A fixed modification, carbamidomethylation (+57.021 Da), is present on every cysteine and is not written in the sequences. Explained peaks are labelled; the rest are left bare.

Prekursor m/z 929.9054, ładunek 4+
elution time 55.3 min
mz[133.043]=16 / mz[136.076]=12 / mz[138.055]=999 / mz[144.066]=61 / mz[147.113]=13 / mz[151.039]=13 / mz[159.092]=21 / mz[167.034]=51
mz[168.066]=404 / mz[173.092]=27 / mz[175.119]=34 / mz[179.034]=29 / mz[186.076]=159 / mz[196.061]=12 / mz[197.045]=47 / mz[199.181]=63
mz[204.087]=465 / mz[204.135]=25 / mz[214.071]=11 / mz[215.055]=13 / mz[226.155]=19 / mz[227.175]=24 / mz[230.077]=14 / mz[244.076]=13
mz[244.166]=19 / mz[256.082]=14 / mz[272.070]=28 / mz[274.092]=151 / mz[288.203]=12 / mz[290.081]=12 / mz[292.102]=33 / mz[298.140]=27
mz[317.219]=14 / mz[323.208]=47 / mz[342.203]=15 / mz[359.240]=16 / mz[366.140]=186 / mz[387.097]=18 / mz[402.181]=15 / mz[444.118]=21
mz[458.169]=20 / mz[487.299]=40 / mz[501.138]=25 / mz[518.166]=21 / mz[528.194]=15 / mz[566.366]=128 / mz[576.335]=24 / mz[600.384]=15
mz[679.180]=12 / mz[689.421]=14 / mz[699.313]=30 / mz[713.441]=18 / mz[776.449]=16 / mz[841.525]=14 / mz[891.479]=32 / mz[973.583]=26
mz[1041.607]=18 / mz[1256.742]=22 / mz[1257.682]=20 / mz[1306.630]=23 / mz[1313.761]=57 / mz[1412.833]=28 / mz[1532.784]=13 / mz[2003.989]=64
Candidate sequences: no peptide assigned
Observed mass: 3715.592 Da

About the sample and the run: Origin (species): Equus caballus. Sample conditions: material: synovial fluid; health: healthy; collection: post mortem, abattoir; extract: ProteoMiner low-abundance protein enrichment, on-bead tryptic digest. Digest: trypsin. Measured on Q Exactive.